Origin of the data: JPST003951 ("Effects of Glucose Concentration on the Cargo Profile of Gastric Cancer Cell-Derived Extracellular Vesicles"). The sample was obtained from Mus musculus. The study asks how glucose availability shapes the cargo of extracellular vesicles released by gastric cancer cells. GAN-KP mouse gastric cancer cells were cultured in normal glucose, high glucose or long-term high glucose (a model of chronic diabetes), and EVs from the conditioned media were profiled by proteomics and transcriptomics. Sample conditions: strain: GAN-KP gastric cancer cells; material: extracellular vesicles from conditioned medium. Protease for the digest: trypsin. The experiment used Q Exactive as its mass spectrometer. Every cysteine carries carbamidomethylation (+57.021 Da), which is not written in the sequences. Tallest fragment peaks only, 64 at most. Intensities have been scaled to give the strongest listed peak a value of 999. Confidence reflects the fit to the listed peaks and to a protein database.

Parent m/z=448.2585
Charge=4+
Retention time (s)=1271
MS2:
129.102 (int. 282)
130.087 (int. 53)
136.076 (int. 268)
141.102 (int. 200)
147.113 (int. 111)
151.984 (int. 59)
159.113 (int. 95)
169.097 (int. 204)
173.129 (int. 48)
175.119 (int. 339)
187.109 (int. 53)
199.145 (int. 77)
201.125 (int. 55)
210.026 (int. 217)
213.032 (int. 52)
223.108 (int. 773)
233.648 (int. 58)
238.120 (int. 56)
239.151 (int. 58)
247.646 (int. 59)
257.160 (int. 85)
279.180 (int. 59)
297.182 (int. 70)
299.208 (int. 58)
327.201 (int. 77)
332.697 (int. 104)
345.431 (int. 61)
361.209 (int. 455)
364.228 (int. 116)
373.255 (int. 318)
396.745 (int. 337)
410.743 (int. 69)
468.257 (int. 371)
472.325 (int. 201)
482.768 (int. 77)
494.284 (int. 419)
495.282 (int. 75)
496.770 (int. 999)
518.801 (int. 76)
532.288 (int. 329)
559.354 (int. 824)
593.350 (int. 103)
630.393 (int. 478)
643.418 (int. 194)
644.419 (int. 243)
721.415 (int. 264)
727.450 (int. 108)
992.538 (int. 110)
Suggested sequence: VRTHVAGVDGAPASVVVR
Confidence: 0.99
Alternative assignments: none in contention
Modified residues: none; Elemental formula: C77H132N26O23; Monoisotopic mass: 1788.9959 Da; Intensity explained: 67%; Protein match: Collagen alpha-1(VII) chain (Col7a1, Q63870); Residues: 754-771; Observed mass: 1789.005 Da; Order not fixed by the main ion series: V1-H4
Fragment assignments: 141.102 [internal AP-CO]; 159.113 [internal SV-CO]; 169.097 [internal AP]; 175.119 [y_1+]; 187.109 [internal SV]; 199.145 [internal VV]; 239.151 [b_2-NH3+]; 247.646 [b_4++]; 257.160 [y_2-NH3+]; 297.182 [b_5++]; 327.201 [internal VAGV]; 332.697 [b_6++]; 361.209 [b_7++]; 364.228 [y_7++]; 373.255 [y_3+]; 410.743 [b_8++]; 468.257 [b_9++]; 472.325 [y_4+]; 494.284 [b_4+]; 496.770 [b_10++]; 532.288 [b_11++]; 559.354 [y_5+]; 593.350 [b_5+]; 630.393 [y_6+]; 721.415 [b_7+]; 727.450 [y_7+]; 992.538 [b_10+]